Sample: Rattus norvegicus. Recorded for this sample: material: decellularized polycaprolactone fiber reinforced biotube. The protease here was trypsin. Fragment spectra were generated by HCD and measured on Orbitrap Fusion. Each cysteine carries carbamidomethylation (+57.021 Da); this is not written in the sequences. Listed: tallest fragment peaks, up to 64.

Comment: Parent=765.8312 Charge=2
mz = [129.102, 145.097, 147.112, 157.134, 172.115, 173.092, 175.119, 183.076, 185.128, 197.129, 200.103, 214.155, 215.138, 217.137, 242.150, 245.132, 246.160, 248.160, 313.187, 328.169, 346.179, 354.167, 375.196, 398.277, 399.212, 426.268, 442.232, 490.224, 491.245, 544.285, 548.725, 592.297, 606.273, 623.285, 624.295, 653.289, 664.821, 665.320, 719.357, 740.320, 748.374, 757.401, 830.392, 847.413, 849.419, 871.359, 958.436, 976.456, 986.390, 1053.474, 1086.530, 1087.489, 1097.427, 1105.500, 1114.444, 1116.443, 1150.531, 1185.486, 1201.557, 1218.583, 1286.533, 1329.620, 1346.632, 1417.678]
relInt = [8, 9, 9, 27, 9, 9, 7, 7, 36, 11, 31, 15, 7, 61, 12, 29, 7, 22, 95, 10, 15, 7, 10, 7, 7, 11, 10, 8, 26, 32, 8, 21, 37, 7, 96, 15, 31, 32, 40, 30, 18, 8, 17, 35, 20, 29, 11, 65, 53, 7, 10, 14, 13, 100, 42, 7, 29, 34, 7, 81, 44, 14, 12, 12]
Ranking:
- MLTAQDMSYDEAR (99%)
Monoisotopic mass: 1529.6490 Da; Error: -0.8 ppm; Explained intensity: 26%; Bond coverage: 10 of 12; From protein: Spectrin beta chain (Sptbn1, A6JQC5); Protein's organism: Rattus norvegicus; Precursor neutral mass: 1529.648 Da; Order not shown by the fragments: M1-L2, E11-A12
Explained peaks:
175.12,y1
217.14,a2
245.13,b2
328.17,b3-H2O
346.18,b3
375.20,y3
490.22,y4
548.73,y9-H2O^2+
653.29,y5
740.32,y6
871.36,y7
986.39,y8
1097.43,y9-NH3
1114.44,y9
1185.49,y10
1286.53,y11
Apparently also in the isolation window: IAQLEEQLDNETK, 2+, precursor 765.89. Ions: y1 147.11, b2 185.13, y2 248.16, b3 313.19, b4 426.27, y4 491.25, y5 606.27, y6 719.36, y7 847.41, y8 976.46, y9 1105.50, y10 1218.58, y12 1417.68